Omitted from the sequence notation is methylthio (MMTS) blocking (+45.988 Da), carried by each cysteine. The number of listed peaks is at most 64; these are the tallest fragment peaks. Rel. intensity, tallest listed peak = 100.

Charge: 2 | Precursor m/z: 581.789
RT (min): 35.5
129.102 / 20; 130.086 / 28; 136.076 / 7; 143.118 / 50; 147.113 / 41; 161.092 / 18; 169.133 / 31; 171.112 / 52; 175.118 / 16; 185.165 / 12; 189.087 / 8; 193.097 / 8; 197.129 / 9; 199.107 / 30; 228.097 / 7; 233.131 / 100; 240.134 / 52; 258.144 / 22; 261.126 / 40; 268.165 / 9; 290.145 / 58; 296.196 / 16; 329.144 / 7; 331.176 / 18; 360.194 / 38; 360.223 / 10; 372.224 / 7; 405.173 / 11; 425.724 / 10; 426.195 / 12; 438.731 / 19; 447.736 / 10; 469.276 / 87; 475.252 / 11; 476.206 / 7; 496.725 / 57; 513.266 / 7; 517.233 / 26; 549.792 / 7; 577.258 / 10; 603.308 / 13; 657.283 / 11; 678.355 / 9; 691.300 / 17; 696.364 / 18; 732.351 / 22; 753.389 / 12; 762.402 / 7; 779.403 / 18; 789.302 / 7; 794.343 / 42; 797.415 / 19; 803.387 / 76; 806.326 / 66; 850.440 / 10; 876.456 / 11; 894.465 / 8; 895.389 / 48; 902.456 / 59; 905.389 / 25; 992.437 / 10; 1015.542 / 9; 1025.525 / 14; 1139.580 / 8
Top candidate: M[+15.9949]LVAEQDNVK (prob. 99%)
Calculated mass: 1161.5700 Da | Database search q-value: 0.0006 | Neutral mass: 1161.563 Da | Peptide ends: one end was not made by the enzyme
What each peak is: 129.102 y1-18, 130.086 y1-17, 147.113 y1, 197.129 b2-64, 233.131 a2, 261.126 b2, 296.196 b3-64, 329.144 internal-AEQ, 360.194 b3, 360.223 y3, 475.252 y4, 549.792 precursor-64^2, 603.308 y5, 732.351 y6, 803.387 y7, 902.456 y8, 1015.542 y9

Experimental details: Species: Marchantia polymorpha. Protease used: trypsin. MS2 spectra: HCD, acquired on Orbitrap Exploris 480.